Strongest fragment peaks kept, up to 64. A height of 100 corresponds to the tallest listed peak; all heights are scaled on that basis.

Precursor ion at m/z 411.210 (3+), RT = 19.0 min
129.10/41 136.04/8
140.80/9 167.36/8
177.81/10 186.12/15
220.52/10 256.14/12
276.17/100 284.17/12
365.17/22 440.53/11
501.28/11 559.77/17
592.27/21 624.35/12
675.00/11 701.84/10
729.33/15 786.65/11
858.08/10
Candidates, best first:
  LGKGFHSNDTR (strong)
PTMs: none; Chemical formula: C52H82N18O17; Calculated mass: 1230.6105 Da; Matched intensity: 51%; Bonds covered: 4 of 10; From protein: TonB-dependent receptor (Fjoh_3901, A5FD15); Organism: Flavobacterium johnsoniae; Precursor neutral mass: 1230.608 Da; Residues whose order the peaks leave open: G2-F5, S7-D9, T10-R11
Fragment assignments: 276.17: y2, 592.27: y5, 729.33: y6, 365.17: y6++, 559.77: y10++, 186.12: int. GK

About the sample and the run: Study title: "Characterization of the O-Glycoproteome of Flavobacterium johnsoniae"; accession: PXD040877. Sample organism: Flavobacterium johnsoniae UW101. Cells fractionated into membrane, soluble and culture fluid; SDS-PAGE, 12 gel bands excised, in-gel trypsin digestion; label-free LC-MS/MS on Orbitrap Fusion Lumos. Conditions of this sample: strain: UW101; extract: SDS-PAGE gel bands, trypsin digest. Proteins were subjected to digestion with trypsin. Spectra were acquired on Orbitrap Fusion Lumos.